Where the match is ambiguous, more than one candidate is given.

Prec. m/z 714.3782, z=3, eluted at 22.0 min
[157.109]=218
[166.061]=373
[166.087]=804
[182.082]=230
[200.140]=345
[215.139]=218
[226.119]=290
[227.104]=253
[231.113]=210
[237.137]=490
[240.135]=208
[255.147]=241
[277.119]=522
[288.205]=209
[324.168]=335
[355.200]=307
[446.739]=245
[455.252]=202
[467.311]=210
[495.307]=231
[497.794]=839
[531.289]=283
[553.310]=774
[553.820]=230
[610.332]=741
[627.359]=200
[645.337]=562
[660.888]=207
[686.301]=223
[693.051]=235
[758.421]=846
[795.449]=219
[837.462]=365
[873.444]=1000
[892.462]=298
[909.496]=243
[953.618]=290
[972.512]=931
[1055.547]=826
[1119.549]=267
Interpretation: RPQIDKGNIM(+15.99)VDLNNERL
Match confidence: secure, 99%
PTMs: oxidation on M10
Elemental formula: C89H153N29O30S
Calculated mass: 2140.1059 Da
Mass error: +3.2 ppm
Explained intensity: 53%
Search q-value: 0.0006
Source protein: Putative Outer membrane protein, OmpA/MotB family (NITMOv2_0198, A0A0K2G6R5)
Position in protein: 281-298
Order not fixed by the main ion series: R1-I4, K6-G7, N15-E16, R17-L18
What each peak is: {"y2": 288.205, "y4": 531.289, "y5": 645.337, "y6": 758.421, "y7": 873.444, "y8": 972.512, "y9": 1119.549, "b4": 495.307, "b5": 610.332, "b7": 795.449, "b8": 909.496, "b8++": 455.252, "y9-CH4SO": 1055.547, "b2-NH3": 237.137, "b8-NH3": 892.462, "b8-NH3++": 446.739, "a4": 467.311, "p-CH4SO+++": 693.051, "internal PQ": 226.119}

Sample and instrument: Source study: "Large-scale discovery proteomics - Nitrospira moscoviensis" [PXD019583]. Biological source: Nitrospira moscoviensis. The digestion used chymotrypsin. The instrument used was Q Exactive.